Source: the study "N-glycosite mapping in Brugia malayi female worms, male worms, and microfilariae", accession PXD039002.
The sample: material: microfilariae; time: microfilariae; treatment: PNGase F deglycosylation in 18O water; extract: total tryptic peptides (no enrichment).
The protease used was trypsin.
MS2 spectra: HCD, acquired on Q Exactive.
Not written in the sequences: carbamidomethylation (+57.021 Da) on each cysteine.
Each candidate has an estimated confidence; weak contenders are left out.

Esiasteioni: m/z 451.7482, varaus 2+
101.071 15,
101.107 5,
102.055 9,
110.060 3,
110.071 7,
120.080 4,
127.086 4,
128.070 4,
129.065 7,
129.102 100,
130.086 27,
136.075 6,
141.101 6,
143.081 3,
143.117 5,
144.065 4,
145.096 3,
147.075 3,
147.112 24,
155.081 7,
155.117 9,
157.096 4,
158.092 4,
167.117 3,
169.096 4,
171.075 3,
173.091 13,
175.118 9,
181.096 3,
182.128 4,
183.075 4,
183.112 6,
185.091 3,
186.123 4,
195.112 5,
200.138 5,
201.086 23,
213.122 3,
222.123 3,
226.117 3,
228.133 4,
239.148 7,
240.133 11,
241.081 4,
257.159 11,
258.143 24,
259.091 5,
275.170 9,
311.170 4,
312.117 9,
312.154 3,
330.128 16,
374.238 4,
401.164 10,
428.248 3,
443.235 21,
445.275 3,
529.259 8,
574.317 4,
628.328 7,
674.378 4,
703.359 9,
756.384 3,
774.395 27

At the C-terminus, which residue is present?
Lysine, written K.

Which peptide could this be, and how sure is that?
KAEEAVQK, 90%

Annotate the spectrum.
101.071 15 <imm. Q>,
101.107 5 <a1>,
102.055 9 <imm. E>,
110.060 3 <unassigned>,
110.071 7 <unassigned>,
120.080 4 <unassigned>,
127.086 4 <unassigned>,
128.070 4 <unassigned>,
129.065 7 <unassigned>,
129.102 100 <y1-H2O>,
130.086 27 <y1-NH3>,
136.075 6 <unassigned>,
141.101 6 <unassigned>,
143.081 3 <unassigned>,
143.117 5 <unassigned>,
144.065 4 <unassigned>,
145.096 3 <unassigned>,
147.075 3 <unassigned>,
147.112 24 <y1>,
155.081 7 <unassigned>,
155.117 9 <unassigned>,
157.096 4 <unassigned>,
158.092 4 <unassigned>,
167.117 3 <unassigned>,
169.096 4 <unassigned>,
171.075 3 <unassigned>,
173.091 13 <unassigned>,
175.118 9 <unassigned>,
181.096 3 <unassigned>,
182.128 4 <b2-H2O>,
183.075 4 <unassigned>,
183.112 6 <b2-NH3>,
185.091 3 <unassigned>,
186.123 4 <unassigned>,
195.112 5 <unassigned>,
200.138 5 <b2>,
201.086 23 <unassigned>,
213.122 3 <unassigned>,
222.123 3 <unassigned>,
226.117 3 <unassigned>,
228.133 4 <unassigned>,
239.148 7 <unassigned>,
240.133 11 <unassigned>,
241.081 4 <unassigned>,
257.159 11 <y2-H2O>,
258.143 24 <y2-NH3>,
259.091 5 <unassigned>,
275.170 9 <y2>,
311.170 4 <b3-H2O>,
312.117 9 <int AEE-H2O>,
312.154 3 <b3-NH3>,
330.128 16 <int AEE>,
374.238 4 <y3>,
401.164 10 <int AEEA>,
428.248 3 <y4-NH3>,
443.235 21 <precursor-NH3^2+>,
445.275 3 <y4>,
529.259 8 <b5>,
574.317 4 <y5>,
628.328 7 <b6>,
674.378 4 <unassigned>,
703.359 9 <y6>,
756.384 3 <b7>,
774.395 27 <y7>